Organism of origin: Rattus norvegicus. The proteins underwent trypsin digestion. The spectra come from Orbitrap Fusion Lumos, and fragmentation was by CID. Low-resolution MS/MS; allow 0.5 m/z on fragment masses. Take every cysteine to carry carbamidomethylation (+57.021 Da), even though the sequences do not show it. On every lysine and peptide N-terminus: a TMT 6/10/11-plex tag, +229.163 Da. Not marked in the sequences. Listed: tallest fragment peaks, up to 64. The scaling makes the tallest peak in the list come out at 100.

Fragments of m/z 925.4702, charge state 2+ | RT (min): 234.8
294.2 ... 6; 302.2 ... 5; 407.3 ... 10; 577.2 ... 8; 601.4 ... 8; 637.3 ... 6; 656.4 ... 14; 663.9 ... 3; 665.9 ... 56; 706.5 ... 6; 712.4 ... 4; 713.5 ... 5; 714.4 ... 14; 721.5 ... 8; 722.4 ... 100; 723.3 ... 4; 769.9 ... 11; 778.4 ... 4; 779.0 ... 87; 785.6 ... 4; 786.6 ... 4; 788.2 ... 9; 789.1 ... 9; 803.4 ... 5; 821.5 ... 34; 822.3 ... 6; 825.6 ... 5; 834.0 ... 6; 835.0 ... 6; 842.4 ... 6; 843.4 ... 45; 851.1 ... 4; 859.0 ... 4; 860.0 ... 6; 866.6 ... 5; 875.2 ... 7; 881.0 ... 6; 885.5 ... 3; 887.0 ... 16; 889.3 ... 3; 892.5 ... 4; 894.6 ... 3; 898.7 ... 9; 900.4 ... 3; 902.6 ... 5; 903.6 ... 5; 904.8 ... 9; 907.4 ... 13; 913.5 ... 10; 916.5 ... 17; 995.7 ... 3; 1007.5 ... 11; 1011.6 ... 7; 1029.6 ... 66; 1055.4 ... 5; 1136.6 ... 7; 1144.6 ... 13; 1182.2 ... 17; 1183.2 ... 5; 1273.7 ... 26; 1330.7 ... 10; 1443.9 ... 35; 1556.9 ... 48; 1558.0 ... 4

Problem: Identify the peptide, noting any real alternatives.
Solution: {"NQELESVDEGLLQF": "confident, 99%"}

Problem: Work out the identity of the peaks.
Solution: 294.2 is y2 | 407.3 is y3 | 706.5 is y6 | 821.5 is y7 | 1007.5 is y9 | 1136.6 is y10 | 601.4 is b3 | 714.4 is b4 | 843.4 is b5 | 1029.6 is b7 | 1144.6 is b8 | 1273.7 is b9 | 1330.7 is b10 | 1443.9 is b11 | 1556.9 is b12 | 803.4 is y7-H2O | 913.5 is b6-NH3 | 1011.6 is b7-H2O | 916.5 is prec-H2O^2 | 822.3 is y7+i | 1558.0 is b12+i

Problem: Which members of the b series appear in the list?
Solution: b3, b4, b5, b7, b8, b9, b10, b11 and b12.